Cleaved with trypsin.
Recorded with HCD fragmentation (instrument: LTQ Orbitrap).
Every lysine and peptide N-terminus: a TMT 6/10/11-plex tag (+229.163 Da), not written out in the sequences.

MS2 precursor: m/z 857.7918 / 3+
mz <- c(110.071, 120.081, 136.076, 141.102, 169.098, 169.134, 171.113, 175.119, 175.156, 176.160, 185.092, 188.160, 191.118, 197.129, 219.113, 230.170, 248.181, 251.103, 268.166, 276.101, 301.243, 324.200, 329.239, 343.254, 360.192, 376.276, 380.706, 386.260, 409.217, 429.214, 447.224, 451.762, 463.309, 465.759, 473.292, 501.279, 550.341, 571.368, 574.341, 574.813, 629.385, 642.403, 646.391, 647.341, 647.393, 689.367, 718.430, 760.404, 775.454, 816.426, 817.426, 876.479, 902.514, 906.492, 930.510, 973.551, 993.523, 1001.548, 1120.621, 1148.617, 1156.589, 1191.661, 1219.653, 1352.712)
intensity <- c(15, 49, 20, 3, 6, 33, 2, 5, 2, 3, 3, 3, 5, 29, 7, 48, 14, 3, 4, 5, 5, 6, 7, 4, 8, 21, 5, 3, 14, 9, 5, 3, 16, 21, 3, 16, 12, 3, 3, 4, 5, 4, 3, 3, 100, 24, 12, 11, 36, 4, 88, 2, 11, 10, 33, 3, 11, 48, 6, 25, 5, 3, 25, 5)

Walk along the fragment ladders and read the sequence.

For the precursor at m/z 857.7918 in charge state 3+, the neutral mass is 2570.354 Da.

y ions in order from the C-terminus, measured from water plus a proton (19.018):
y1 376.276: +357.258 = K(+229.16)
y2 463.309: +87.033 = S
y3 550.341: +87.032 = S
y4 647.393: +97.052 = P
y5 718.430: +71.037 = A
y6 775.454: +57.024 = G
y7 906.492: +131.038 = M
y8 993.523: +87.031 = S
y9 1156.589: +163.066 = Y
y11 1352.712: +196.123 = possibly P + V
Delta mass, final y ion to intact peptide (MH+): 1218.65 = a stretch that the mass alone does not identify

b ions: N-terminus first, starting mass one proton (1.007):
b1 329.239: +328.232 = V with the terminal +229.16
b2 386.260: +57.021 = G
b3 473.292: +87.032 = S
b4 574.341: +101.049 = T
b5 689.367: +115.026 = D
b6 760.404: +71.037 = A
b7 817.426: +57.022 = G
b8 930.510: +113.084 = L/I
b9 1001.548: +71.038 = A
b10 1148.617: +147.069 = F
b11 1219.653: +71.036 = A

Partial sequence: VGSTDAGLAFA[196.123 Da]YSMGAPSSK. L = Leu or Ile.

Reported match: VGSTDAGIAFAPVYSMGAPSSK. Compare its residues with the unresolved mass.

- PV: calculated 196.121, observed 196.123
The peptide's calculated mass is 2570.346 Da.

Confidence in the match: 99%
Fragment ions:
376.276: y1
463.309: y2
550.341: y3
647.393: y4
324.200: y4++
718.430: y5
775.454: y6
906.492: y7
993.523: y8
1156.589: y9
1352.712: y11
329.239: b1
386.260: b2
473.292: b3
574.341: b4
689.367: b5
760.404: b6
817.426: b7
930.510: b8
1001.548: b9
1148.617: b10
1219.653: b11
629.385: y4-H2O
301.243: a1
902.514: a8
973.551: a9
1120.621: a10
1191.661: a11
141.102: AP-CO internal
169.098: AP internal
169.134: PV-CO internal
171.113: GI internal
185.092: PS internal
191.118: AF-CO internal
197.129: PV internal
219.113: AF internal
251.103: YS internal
268.166: APV internal
276.101: SMG internal
360.192: PVY internal
447.224: PVYS internal
120.081: imm. F
136.076: imm. Y
230.170: tag ion